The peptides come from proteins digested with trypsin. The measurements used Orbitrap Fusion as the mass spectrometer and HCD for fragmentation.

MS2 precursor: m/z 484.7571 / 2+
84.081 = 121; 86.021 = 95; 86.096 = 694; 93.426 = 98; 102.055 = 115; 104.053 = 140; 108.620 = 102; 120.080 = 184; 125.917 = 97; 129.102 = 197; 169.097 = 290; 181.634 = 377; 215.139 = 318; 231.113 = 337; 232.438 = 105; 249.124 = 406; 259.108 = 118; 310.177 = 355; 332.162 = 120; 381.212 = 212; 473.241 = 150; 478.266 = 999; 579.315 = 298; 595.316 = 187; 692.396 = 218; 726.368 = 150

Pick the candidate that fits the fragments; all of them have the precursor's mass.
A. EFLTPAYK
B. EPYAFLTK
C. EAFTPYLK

A, that is, EFLTPAYK. The counts of b and y ions that match are 5 for A, 0 for B and 0 for C.

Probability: 99%
Ions assigned: y2 310.177; y3 381.212; y4 478.266; y5 579.315; y6 692.396; y1-H2O 129.102; b2-H2O 259.108; b4-H2O 473.241; a1 102.055; a2 249.124; internal PA 169.097; internal LT 215.139; internal PAY 332.162; K-NH3 immonium 84.081; L/I immonium 86.096; F immonium 120.080